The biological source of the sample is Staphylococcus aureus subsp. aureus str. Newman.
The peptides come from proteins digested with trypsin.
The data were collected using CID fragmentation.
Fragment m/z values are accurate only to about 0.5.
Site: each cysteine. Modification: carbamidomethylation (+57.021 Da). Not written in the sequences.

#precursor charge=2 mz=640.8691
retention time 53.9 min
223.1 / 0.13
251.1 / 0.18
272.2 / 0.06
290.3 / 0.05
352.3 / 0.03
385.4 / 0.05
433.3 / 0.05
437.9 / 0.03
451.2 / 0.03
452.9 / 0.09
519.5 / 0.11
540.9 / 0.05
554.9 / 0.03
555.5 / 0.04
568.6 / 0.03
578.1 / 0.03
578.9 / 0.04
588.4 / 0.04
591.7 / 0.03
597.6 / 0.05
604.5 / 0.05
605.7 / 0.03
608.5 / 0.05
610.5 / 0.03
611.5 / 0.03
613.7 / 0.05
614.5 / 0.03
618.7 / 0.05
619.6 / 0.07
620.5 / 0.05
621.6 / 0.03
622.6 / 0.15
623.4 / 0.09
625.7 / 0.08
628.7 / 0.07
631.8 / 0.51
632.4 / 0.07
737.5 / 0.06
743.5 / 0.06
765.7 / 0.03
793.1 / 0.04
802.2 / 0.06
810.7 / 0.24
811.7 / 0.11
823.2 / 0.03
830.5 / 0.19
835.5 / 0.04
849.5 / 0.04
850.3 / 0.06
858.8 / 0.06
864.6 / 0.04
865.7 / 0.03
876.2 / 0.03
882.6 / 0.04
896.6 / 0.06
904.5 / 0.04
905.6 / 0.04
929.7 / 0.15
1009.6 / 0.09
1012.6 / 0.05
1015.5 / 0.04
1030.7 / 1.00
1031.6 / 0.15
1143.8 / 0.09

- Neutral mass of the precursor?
  From (m/z − 1.00728) × 2 we get 1279.724 Da.

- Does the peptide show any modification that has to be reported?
  No reportable modification.

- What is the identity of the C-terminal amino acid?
  R, arginine.

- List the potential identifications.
  * HITVSTSGIIPR (secure)

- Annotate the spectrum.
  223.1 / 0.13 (a(2))
251.1 / 0.18 (b(2))
272.2 / 0.06 (y(2))
290.3 / 0.05 (unknown)
352.3 / 0.03 (b(3))
385.4 / 0.05 (y(3))
433.3 / 0.05 (b(4)-H2O)
437.9 / 0.03 (unknown)
451.2 / 0.03 (b(4))
452.9 / 0.09 (unknown)
519.5 / 0.11 (unknown)
540.9 / 0.05 (unknown)
554.9 / 0.03 (unknown)
555.5 / 0.04 (y(5))
568.6 / 0.03 (unknown)
578.1 / 0.03 (unknown)
578.9 / 0.04 (unknown)
588.4 / 0.04 (unknown)
591.7 / 0.03 (unknown)
597.6 / 0.05 (unknown)
604.5 / 0.05 (unknown)
605.7 / 0.03 (unknown)
608.5 / 0.05 (unknown)
610.5 / 0.03 (unknown)
611.5 / 0.03 (unknown)
613.7 / 0.05 (unknown)
614.5 / 0.03 (unknown)
618.7 / 0.05 (unknown)
619.6 / 0.07 (unknown)
620.5 / 0.05 (unknown)
621.6 / 0.03 (unknown)
622.6 / 0.15 (unknown)
623.4 / 0.09 (unknown)
625.7 / 0.08 (unknown)
628.7 / 0.07 (unknown)
631.8 / 0.51 (parent-H2O²⁺)
632.4 / 0.07 (unknown)
737.5 / 0.06 (unknown)
743.5 / 0.06 (y(7))
765.7 / 0.03 (unknown)
793.1 / 0.04 (unknown)
802.2 / 0.06 (unknown)
810.7 / 0.24 (unknown)
811.7 / 0.11 (unknown)
823.2 / 0.03 (unknown)
830.5 / 0.19 (y(8))
835.5 / 0.04 (unknown)
849.5 / 0.04 (unknown)
850.3 / 0.06 (unknown)
858.8 / 0.06 (unknown)
864.6 / 0.04 (unknown)
865.7 / 0.03 (unknown)
876.2 / 0.03 (unknown)
882.6 / 0.04 (unknown)
896.6 / 0.06 (b(9))
904.5 / 0.04 (unknown)
905.6 / 0.04 (unknown)
929.7 / 0.15 (y(9))
1009.6 / 0.09 (b(10))
1012.6 / 0.05 (y(10)-H2O)
1015.5 / 0.04 (unknown)
1030.7 / 1.00 (y(10))
1031.6 / 0.15 (y(10) 13C)
1143.8 / 0.09 (y(11))

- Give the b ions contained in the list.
  b2, b3, b4, b9 and b10.

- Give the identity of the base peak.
  The m/z 1030.7 peak is y(10), meaning the last 10 residues (TVSTSGIIPR), charge 1+.

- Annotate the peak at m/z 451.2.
  m/z 451.2 = b(4); the first 4 residues (HITV), charge 1+.

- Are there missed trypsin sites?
  Missed sites: 0.